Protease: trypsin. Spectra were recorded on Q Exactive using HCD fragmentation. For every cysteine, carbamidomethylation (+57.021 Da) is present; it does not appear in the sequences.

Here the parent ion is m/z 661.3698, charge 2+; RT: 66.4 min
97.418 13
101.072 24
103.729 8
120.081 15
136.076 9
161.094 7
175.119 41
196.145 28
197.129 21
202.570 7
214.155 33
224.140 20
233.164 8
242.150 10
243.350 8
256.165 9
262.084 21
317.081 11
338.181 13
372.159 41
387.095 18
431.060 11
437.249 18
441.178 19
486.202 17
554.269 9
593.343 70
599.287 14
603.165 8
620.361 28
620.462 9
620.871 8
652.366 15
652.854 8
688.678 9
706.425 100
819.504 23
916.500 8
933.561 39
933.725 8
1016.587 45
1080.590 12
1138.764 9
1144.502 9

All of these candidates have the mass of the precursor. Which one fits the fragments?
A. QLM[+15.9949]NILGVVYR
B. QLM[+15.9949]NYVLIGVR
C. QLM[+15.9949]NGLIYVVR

A - QLM[+15.9949]NILGVVYR. b and y ions matched: 9 for A, 5 for B and 5 for C.

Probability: 99%
Annotation:
706.43: y6
593.34: y5
1016.59: y9-CH4SO
372.16: b3-NH3
175.12: y1
933.56: y8
214.16: a2
101.07: a1
819.50: y7
262.08: int M[+15.9949]N
224.14: b2-H2O
437.25: y3
486.20: b4-NH3
652.37: precursor-H2O 2+
599.29: b5-NH3
338.18: y2
1080.59: y9
242.15: b2
256.17: int GVV
136.08: immonium Y
652.85: precursor-NH3 2+